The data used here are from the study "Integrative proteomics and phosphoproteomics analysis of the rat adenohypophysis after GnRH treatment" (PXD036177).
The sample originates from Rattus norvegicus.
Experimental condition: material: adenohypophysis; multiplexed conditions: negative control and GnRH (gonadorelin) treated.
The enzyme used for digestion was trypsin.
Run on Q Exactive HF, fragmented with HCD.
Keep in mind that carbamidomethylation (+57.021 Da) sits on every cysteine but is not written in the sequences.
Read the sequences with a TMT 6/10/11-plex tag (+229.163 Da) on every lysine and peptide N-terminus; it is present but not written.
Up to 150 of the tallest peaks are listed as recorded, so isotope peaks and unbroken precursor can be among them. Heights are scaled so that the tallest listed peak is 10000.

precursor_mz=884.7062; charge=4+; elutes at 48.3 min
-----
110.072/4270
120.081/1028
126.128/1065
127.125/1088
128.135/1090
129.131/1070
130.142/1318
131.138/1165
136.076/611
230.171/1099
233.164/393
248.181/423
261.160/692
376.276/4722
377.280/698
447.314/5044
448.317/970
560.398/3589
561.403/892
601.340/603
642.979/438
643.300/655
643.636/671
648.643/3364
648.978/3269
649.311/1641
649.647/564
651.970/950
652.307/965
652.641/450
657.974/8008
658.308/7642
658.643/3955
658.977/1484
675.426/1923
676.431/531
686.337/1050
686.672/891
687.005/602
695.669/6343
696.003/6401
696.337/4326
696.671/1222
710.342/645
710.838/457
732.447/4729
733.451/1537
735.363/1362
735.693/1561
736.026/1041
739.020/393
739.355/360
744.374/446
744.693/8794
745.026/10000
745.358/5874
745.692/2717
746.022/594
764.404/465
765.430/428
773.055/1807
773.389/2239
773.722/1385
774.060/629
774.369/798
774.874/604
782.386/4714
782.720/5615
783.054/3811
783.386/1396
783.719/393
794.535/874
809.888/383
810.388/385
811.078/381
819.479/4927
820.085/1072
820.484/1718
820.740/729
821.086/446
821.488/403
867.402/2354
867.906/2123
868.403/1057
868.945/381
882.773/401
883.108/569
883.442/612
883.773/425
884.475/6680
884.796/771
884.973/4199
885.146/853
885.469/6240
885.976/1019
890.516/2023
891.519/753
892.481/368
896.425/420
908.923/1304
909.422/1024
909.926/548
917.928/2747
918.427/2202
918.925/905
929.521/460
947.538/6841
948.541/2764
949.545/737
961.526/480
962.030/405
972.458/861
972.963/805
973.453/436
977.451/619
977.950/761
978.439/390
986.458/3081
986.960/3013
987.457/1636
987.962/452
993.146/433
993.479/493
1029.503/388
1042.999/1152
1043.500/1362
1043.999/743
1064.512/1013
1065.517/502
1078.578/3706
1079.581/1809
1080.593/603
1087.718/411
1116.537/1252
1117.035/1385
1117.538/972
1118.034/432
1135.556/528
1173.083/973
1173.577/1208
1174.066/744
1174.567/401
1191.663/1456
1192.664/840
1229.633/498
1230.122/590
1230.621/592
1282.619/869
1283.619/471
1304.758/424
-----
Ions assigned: y1 +K 376.276; y2 +A 447.314; y3 +L 560.398; y4 +D 675.426; y5 +G 732.447; y6 +S 819.479; y7 +A 890.516; y8 +G 947.538; y9 +M 1078.578; y10 +I 1191.663; y11 +I 1304.758; b3 +EEL 601.340; b4 +Y 764.404; b7 +QGD 1064.512; b8 +A 1135.556; b9 +F 1282.619; b10^2+ +H 710.342; b11^2+ +Q 774.369; b12^2+ +A 809.888; b13^2+ +D 867.402; b14^2+ +T 917.928; b15^2+ +H 986.458; b15^3+ 657.974; b16^2+ +I 1042.999; b16^3+ 695.669; b17^2+ +F 1116.537; b17^3+ 744.693; b18^2+ +I 1173.083; b18^3+ 782.386; b19^3+ +I 820.085; b21^3+ +MG 882.773; y8-18 929.521; b14-18^2+ 908.923; b15-18^2+ 977.451; internal-IF-28 233.164; internal-IF 261.160; Imm-H 110.072; Imm-F 120.081; Imm-Y 136.076; cleaved tag 230.171; reporter 126.128; reporter 127.125; reporter 128.135; reporter 129.131; reporter 130.142; reporter 131.138; y1 M+1 377.280; y2 M+1 448.317; y3 M+1 561.403; b15^3+ M+1 658.308; b15^3+ M+2 658.643; b15^3+ M+3 658.977; y4 M+1 676.431; b16^3+ M+1 696.003; b16^3+ M+2 696.337; b16^3+ M+3 696.671; b10^2+ M+1 710.838; y5 M+1 733.451; b17^3+ M+1 745.026; b17^3+ M+2 745.358; b17^3+ M+3 745.692; b11^2+ M+1 774.874; b18^3+ M+1 782.720; b18^3+ M+2 783.054; b18^3+ M+3 783.386; b12^2+ M+1 810.388; y6 M+1 820.484; y6 M+2 821.488; b13^2+ M+1 867.906; b13^2+ M+2 868.403; b21^3+ M+1 883.108; b21^3+ M+2 883.442; b21^3+ M+3 883.773; y7 M+1 891.519; b14-18^2+ M+1 909.422; b14-18^2+ M+2 909.926; b14^2+ M+1 918.427; b14^2+ M+2 918.925; y8 M+1 948.541; y8 M+2 949.545; b15-18^2+ M+1 977.950; b15^2+ M+1 986.960; b15^2+ M+2 987.457; b15^2+ M+3 987.962; b16^2+ M+1 1043.500; b16^2+ M+2 1043.999; b7 M+1 1065.517; y9 M+1 1079.581; y9 M+2 1080.593; b17^2+ M+1 1117.035; b17^2+ M+2 1117.538; b17^2+ M+3 1118.034; b18^2+ M+1 1173.577; y10 M+1 1192.664; b9 M+1 1283.619
Best candidate: EELYQGDAFHQADTHIFIIMGASGDLAK
Certainty: secure
Modifications: only the fixed ones | Molecular formula: C153[13C]8H245N37[15N]2O48S | Calculated monoisotopic mass: 3534.7859 Da | Mass error: +2.8 ppm | Matched intensity: 77% | Backbone bonds with an ion: 23 of 27 | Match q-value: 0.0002 | From protein: Glucose-6-phosphate 1-dehydrogenase (G6pdx, P05370) | Precursor neutral mass: 3534.796 Da | Order not fixed by the main ion series: E1-L3, Q5-D7